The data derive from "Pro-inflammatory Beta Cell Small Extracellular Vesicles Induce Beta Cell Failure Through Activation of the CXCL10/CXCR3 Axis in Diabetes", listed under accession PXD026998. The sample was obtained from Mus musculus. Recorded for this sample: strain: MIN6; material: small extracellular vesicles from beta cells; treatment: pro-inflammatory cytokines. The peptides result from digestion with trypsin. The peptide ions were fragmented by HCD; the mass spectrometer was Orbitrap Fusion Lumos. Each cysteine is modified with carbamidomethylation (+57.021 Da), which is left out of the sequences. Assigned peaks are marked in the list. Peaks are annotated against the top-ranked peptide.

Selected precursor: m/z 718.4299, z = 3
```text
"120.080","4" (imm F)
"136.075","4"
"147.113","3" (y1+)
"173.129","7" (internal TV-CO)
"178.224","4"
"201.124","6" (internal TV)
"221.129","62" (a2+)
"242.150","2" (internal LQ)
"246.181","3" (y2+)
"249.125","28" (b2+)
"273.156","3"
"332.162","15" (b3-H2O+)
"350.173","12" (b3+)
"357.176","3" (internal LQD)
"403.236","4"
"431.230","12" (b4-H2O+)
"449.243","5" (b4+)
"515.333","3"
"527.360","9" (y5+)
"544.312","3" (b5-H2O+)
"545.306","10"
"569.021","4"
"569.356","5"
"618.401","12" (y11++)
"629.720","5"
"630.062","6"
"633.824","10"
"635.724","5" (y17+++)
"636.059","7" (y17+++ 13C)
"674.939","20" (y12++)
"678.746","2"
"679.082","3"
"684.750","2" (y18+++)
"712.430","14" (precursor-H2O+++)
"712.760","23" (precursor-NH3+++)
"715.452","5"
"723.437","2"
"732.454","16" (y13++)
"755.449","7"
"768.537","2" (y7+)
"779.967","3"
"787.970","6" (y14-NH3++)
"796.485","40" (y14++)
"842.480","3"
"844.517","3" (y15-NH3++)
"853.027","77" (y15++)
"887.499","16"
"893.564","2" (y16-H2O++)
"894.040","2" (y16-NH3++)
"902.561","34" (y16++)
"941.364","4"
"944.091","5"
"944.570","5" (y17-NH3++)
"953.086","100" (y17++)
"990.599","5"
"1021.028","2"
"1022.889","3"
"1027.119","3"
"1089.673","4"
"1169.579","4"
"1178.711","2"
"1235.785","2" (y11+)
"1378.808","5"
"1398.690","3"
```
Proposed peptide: TFTVLQDIPVRDLKPAIVK
Probability correct: 99%
Formula: C100H169N25O27; Mass error: +2.7 ppm; Cleavages seen: 12 of 18; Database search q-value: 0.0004; Protein match: Alpha-2-macroglobulin (A2M, Q7SIH1); Protein positions: 1466-1484; Taxon: Bos taurus; Neutral mass: 2152.268 Da; Termini: one end was not made by the enzyme